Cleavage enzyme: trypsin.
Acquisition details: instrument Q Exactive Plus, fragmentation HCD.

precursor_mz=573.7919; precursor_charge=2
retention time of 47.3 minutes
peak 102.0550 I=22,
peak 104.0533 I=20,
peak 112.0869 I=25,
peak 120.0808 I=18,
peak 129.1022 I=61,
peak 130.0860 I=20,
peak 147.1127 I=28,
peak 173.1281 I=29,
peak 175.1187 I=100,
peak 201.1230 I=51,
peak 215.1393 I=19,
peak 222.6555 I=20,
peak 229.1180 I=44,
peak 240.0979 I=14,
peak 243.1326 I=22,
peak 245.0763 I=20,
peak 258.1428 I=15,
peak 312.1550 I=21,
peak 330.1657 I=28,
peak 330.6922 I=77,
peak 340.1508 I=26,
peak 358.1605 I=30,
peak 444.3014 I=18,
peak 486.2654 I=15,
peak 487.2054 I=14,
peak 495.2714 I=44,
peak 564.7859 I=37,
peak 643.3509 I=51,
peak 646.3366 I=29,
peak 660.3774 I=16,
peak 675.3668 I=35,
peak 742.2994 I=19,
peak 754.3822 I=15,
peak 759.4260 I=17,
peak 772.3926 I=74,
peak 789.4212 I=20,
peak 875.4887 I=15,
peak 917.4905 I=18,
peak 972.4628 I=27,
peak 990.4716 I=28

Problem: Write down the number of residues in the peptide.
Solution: The peptide is 9 residues long.

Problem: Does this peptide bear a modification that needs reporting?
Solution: No modifications to list.

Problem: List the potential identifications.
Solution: EVEESLERR 0.90

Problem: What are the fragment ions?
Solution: 175.1187 -> y1 | 660.3774 -> y5 | 330.6922 -> y5²⁺ | 789.4212 -> y6 | 229.1180 -> b2 | 358.1605 -> b3 | 487.2054 -> b4 | 972.4628 -> b8 | 643.3509 -> y5-NH3 | 772.3926 -> y6-NH3 | 340.1508 -> b3-H2O | 102.0550 -> a1 | 201.1230 -> a2 | 330.1657 -> a3 | 564.7859 -> prec-H2O²⁺ | 215.1393 -> int LE-CO | 243.1326 -> int LE | 486.2654 -> int SLER | 112.0869 -> R-NH3 immonium

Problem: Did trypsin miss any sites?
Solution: The count is 1, after R8.

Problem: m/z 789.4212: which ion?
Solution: At m/z 789.4212 the ion is y6, which denotes the last 6 residues (ESLERR), charge 1+.